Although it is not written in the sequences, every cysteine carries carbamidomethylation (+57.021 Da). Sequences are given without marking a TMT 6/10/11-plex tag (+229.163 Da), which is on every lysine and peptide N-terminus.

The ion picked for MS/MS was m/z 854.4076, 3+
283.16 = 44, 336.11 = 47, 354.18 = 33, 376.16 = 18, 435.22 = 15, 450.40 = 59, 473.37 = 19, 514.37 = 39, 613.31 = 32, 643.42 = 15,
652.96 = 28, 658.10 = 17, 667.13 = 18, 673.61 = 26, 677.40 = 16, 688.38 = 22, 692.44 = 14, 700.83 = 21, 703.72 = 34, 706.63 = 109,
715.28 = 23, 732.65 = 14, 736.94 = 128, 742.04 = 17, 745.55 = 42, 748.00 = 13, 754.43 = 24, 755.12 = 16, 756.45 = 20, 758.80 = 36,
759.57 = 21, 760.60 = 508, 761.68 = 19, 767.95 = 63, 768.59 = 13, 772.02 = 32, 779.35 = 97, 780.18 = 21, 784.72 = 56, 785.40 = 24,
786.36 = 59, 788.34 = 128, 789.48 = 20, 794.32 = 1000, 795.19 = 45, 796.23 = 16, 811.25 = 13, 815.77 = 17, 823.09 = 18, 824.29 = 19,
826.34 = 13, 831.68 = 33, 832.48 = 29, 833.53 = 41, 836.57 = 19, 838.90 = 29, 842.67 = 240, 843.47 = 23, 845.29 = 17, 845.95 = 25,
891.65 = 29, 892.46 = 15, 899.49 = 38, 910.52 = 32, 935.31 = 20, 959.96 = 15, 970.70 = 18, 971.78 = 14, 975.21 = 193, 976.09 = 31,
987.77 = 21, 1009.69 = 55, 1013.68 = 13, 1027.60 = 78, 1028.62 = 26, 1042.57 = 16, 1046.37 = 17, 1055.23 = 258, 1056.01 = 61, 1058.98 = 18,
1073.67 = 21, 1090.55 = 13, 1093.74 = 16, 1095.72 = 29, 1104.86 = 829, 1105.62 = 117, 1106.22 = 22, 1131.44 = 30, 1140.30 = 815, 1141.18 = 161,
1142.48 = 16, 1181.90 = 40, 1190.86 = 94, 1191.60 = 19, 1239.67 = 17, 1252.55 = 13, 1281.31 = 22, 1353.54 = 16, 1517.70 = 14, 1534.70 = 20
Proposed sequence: IWEQIQPDLHTNDECVATY 99%
Modified residues: only the fixed ones
Theoretical neutral mass: 2560.2107 Da
Matched intensity: 39%
Cleavages seen: 10 of 18
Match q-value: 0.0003
From protein: Aminoacyl tRNA synthetase complex-interacting multifunctional protein 1 (Aimp1, Q4G079)
Residues: 279-297
Organism: Rattus norvegicus
Peak assignments:
1104.86  b16++
1140.30  b17++
1055.23  b15++
975.21  b14++
1190.86  b18++
1027.60  b6+
767.95  y13++
786.36  b4+
336.11  y3-H2O+
283.16  y2+
745.55  b10++
899.49  b5+
354.18  y3+
613.31  y5+
910.52  b13++
1028.62  b6+ M+1

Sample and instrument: The origin of the sample is Rattus norvegicus. The sample: strain: Han Wistar (RjHan:WI); time: 12 weeks on diet; diet: CDAA and CSAA animals mixed in one TMT plex. enzyme=trypsin. Spectra from Orbitrap Fusion Lumos, fragmentation method CID. Expect fragment mass errors of up to 0.5 m/z.